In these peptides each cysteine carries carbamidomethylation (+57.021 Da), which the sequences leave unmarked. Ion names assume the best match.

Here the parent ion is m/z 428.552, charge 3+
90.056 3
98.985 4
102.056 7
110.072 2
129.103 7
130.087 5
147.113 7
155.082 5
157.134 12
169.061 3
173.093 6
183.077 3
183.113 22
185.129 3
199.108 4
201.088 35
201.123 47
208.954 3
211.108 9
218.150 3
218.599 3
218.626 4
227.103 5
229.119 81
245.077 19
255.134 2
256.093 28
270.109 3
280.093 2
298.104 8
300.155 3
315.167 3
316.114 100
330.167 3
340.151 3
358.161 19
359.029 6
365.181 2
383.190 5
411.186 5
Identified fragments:
- 201.12: y2-NH3
- 157.13: a2
- 147.11: y1
- 102.06: imm(E)
- 129.10: y1-H2O
- 130.09: y1-NH3
- 411.19: b4-NH3
- 185.13: b2
- 218.15: y2
- 110.07: imm(H)
Matches: {"LAENSHDIWAK": "fairly high"}
Modifications: none
Monoisotopic mass: 1282.6306 Da
Explained intensity: 20%
Bonds covered: 3 of 10
Source protein: Ryanodine receptor (RyR, Q24498)
Residues: 2977-2987
Species: Drosophila melanogaster
Stretches of unproven order: L1-A2, E3-W9

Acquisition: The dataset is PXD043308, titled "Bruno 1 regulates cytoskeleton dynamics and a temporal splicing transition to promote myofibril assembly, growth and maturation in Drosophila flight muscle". The sample was sourced from Drosophila melanogaster. Sample conditions: material: flight muscle. Cleavage enzyme: trypsin. MS/MS on Q Exactive HF, fragmentation by HCD.